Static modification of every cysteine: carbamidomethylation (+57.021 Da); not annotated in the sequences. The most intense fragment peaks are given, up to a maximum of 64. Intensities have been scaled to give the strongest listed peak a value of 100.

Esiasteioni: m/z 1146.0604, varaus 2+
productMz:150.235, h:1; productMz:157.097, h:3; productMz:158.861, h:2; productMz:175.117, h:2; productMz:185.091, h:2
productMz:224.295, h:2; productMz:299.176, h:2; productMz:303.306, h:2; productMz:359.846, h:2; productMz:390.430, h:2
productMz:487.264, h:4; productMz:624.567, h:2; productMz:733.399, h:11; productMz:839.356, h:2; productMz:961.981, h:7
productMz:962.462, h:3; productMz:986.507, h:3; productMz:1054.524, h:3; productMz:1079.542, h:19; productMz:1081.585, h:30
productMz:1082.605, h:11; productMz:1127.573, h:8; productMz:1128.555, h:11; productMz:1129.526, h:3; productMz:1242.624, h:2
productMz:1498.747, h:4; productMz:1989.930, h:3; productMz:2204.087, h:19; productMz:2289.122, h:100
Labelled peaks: 175.117 [y1], 986.507 [y12], 1242.624 [y16], 1498.747 [y20], 961.981 [y26(2+)], 2204.087 [y29], 185.091 [b2], 157.097 [a2]
Hits:
1. SPPSPAGGAAGGAAGGAAGAGAGGAAEAVR (probable)
Modifications: none
Precursor error: +0.5 ppm
Matched intensity: 16%
Bond coverage: 7 of 29
From protein: Drebrin-like protein (LOC113497588, A0A7E5VXH4)
Residues: 225-254
Species: Trichoplusia ni
Neutral mass: 2290.106 Da

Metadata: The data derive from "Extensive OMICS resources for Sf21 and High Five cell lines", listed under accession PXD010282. Organisms in this study: Spodoptera frugiperda and Trichoplusia ni. Sample conditions: strain: High Five; material: cells; extract: tryptic peptides, high pH reversed-phase prefractionated; method: MaxQuant Andromeda peak list, HCD FTMS. Peptides were produced with trypsin as the protease. Note that fragments of known charge are reported as if singly charged.